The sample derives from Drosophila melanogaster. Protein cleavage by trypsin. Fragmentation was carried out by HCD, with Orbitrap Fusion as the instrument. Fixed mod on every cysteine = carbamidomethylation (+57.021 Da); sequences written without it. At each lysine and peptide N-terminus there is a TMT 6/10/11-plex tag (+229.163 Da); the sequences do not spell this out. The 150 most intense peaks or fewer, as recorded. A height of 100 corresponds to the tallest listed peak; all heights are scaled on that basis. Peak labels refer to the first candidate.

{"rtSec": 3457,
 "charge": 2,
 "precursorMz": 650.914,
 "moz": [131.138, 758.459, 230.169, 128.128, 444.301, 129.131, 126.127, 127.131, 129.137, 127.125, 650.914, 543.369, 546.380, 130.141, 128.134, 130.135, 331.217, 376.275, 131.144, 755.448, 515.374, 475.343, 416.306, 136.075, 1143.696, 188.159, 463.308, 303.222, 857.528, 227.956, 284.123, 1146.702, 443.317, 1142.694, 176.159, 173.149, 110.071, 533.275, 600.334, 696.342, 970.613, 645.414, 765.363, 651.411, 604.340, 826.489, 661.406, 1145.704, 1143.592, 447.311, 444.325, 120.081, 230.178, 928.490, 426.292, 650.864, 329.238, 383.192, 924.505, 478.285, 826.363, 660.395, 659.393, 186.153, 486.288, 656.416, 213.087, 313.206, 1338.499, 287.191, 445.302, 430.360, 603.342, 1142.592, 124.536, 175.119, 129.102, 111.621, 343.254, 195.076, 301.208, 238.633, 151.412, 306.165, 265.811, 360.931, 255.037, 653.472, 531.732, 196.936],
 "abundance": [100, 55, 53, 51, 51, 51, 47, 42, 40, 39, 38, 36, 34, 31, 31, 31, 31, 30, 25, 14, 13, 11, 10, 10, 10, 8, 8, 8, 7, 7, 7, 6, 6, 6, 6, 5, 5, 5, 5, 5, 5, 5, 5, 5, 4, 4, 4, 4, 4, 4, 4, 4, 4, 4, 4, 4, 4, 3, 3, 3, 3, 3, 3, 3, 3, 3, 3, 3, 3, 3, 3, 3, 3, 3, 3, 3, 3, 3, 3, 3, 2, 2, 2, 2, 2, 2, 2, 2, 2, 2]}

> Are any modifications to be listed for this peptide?
No, nothing to report.

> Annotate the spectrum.
| m/z | ion |
|---|---|
| 376.275 | y1 +K |
| 475.343 | y2 +V |
| 546.380 | y3 +A |
| 661.406 | y4 +D |
| 758.459 | y5 +P |
| 857.528 | y6 +V |
| 970.613 | y7 +L |
| 331.217 | b1 +T |
| 444.301 | b2 +L |
| 543.369 | b3 +V |
| 755.448 | b5 +PD |
| 826.489 | b6 +A |
| 426.292 | b2-H2O |
| 303.222 | a1 |
| 416.306 | a2 |
| 515.374 | a3 |
| 650.914 | prec^2 |
| 213.087 | internal PD |
| 284.123 | internal PDA |
| 383.192 | internal VPDA |
| 230.169 | cleaved tag |
| 126.127 | reporter ion |
| 127.125 | reporter ion |
| 127.131 | reporter ion |
| 128.128 | reporter ion |
| 128.134 | reporter ion |
| 129.131 | reporter ion |
| 129.137 | reporter ion |
| 130.135 | reporter ion |
| 130.141 | reporter ion |
| 131.138 | reporter ion |
| 131.144 | reporter ion |
| 445.302 | b2 13C |
| 651.411 | prec^2 13C |

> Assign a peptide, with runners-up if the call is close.
TLVPDAVK - 99%

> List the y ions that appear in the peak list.
y1, y2, y3, y4, y5, y6 and y7.